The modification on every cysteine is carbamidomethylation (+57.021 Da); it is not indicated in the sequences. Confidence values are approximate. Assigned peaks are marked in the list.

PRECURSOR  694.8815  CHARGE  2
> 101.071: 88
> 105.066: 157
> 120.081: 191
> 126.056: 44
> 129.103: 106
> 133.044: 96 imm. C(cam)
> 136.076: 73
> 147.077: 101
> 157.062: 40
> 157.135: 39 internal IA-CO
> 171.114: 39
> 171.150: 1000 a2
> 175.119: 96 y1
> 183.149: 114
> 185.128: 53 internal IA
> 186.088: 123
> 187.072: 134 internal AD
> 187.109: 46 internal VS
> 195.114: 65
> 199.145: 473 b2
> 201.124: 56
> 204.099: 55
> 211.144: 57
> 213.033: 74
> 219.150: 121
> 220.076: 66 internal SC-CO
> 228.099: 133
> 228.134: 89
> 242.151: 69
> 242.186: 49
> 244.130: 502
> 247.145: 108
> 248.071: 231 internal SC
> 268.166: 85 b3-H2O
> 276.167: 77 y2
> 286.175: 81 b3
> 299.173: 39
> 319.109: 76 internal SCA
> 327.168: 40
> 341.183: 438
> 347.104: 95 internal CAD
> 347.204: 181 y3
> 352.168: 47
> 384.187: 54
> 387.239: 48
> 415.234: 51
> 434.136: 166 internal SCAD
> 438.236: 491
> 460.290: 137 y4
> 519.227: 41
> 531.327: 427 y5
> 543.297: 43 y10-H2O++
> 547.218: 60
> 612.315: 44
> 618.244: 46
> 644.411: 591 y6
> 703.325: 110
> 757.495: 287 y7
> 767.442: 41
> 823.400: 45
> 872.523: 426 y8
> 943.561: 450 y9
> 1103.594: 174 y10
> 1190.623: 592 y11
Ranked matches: {"VVSCADIIALATR": "almost certain, 99%"}
Modified residues: only the fixed ones; Error: -0.6 ppm; Matched intensity: 60%; Bonds covered: 11 of 12; Measured neutral mass: 1387.748 Da

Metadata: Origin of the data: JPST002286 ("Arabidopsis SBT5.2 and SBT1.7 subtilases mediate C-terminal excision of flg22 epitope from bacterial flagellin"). The sample: organism: Arabidopsis thaliana; strain: Columbia; material: submerged culture medium; genotype: wild type; medium: B5 liquid medium with 1% sucrose; extract: Lys-C/trypsin digest. The protein sample was treated with trypsin for digestion. Peptides were fragmented with HCD and the spectra were recorded on Q Exactive.